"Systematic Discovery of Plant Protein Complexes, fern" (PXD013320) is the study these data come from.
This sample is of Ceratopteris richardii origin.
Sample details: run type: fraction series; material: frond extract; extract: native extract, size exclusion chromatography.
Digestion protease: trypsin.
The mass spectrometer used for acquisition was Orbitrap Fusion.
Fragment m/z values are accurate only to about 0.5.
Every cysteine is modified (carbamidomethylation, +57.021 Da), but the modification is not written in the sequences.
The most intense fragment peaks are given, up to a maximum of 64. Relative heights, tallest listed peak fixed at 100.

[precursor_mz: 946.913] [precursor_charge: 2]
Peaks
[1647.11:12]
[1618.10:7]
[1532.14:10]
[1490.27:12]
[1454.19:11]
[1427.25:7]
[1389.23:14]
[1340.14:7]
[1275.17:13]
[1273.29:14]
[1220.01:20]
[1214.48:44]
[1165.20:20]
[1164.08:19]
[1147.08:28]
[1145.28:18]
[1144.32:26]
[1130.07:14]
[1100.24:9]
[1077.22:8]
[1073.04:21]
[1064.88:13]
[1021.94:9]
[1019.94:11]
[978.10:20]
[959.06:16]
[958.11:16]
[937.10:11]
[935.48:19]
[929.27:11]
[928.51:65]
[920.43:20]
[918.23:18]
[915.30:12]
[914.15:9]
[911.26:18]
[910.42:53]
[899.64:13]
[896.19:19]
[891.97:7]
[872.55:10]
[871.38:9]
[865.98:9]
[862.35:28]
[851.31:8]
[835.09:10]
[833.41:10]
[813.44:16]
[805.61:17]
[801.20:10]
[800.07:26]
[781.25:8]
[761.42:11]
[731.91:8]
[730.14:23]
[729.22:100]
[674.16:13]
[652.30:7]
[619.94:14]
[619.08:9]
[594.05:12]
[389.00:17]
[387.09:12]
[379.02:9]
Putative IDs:
* M[Oxidation]VNSGDEADSAAPEVEQK 90%
Intensity explained: 32%; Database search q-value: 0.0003; Species: Ceratopteris richardii; Order taken from the database: M1-D6, P13-K18
Annotated peaks: b6 = 619.94, y6 = 729.22, y6 isotope = 730.14, b7-NH3 = 731.91, y7 = 800.07, y7 isotope = 801.20, y8 = 871.38, y9 = 958.11, b10 = 1021.94, y10 = 1073.04, y11 = 1144.32, y11 isotope = 1145.28, b12-NH3 = 1147.08, b12 = 1164.08, y12 = 1273.29, y14-H2O = 1427.25